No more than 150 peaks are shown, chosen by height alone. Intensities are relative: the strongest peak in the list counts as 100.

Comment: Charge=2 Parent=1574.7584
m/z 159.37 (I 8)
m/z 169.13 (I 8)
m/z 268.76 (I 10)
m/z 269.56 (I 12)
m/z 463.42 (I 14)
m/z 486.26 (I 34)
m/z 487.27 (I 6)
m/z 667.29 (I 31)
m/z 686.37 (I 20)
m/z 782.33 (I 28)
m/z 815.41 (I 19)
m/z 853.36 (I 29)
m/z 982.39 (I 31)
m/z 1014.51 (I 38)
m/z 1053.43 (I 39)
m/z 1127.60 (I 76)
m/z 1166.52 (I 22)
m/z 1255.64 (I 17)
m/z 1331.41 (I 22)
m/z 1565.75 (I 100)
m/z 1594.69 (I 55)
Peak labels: b4 (486.26), y5 (667.29), b6 (686.37), y6 (782.33), b7 (815.41), y7 (853.36), y8 (982.39), b9 (1014.51), y9 (1053.43), b10 (1127.60), y10 (1166.52), b11 (1255.64), parent-H2O 2+ (1565.75), y14 (1594.69)
Peptide candidates:
1) KIEDSIEQAIQWLEGNQLAEADEFEDK - 0.99
Mods: none; Elemental formula: C137H210N34O51; Precursor error: +4.4 ppm; Matched intensity: 87%

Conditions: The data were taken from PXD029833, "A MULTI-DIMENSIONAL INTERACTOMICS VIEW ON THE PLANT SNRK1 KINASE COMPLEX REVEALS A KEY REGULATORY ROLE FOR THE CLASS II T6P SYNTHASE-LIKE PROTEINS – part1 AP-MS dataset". The sample was obtained from Arabidopsis thaliana. Digestion was done with trypsin.